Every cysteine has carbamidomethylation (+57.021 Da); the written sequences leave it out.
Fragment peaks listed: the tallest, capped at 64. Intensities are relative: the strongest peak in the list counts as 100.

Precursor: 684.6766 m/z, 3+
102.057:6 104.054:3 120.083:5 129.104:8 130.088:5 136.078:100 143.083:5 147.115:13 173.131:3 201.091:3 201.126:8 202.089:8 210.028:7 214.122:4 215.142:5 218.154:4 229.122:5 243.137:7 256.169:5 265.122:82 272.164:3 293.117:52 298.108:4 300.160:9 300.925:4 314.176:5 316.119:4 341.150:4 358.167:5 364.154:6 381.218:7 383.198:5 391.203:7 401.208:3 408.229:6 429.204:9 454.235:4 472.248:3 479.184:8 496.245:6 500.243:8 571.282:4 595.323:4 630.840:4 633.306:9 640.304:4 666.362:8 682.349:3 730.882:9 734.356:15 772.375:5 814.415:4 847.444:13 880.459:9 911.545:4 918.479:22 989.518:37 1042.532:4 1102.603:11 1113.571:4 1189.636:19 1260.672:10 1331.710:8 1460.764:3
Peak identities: 147.115 y1, 218.154 y2, 381.218 y3, 496.245 y4, 633.306 y5, 734.356 y6, 847.444 y7, 918.479 y8, 989.518 y9, 1102.603 y10, 1189.636 y11, 595.323 y11^2, 1260.672 y12, 630.840 y12^2, 1331.710 y13, 666.362 y13^2, 1460.764 y14, 730.882 y14^2, 880.459 y17^2, 293.117 b2, 364.154 b3, 479.184 b4, 129.104 y1-H2O, 130.088 y1-NH3, 201.126 y2-NH3, 265.122 a2, 143.083 internal AA, 201.091 internal EA, 215.142 internal LT, 229.122 internal DI, 243.137 internal IE, 256.169 internal IAA, 272.164 internal ASI, 298.108 internal EAD-H2O, 300.160 internal ADI, 314.176 internal IEA, 316.119 internal EAD, 358.167 internal DIE, 429.204 internal EADI, 102.057 E immonium, 136.078 Y immonium
First choice: YEADIEAASIAALTHDYAK 99%
Modifications: none | Molecular formula: C91H138N22O32 | Calculated mass: 2050.9848 Da | Intensity explained: 84% | Precursor neutral mass: 2051.008 Da

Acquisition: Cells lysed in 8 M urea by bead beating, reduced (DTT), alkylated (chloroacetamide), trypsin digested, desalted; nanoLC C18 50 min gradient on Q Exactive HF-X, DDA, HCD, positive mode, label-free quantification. Recorded for this sample: material: bacterial cells; medium: meat simulation medium; time: exponential growth phase. enzyme=trypsin. Precursors were fragmented using HCD; instrument: Q Exactive HF-X.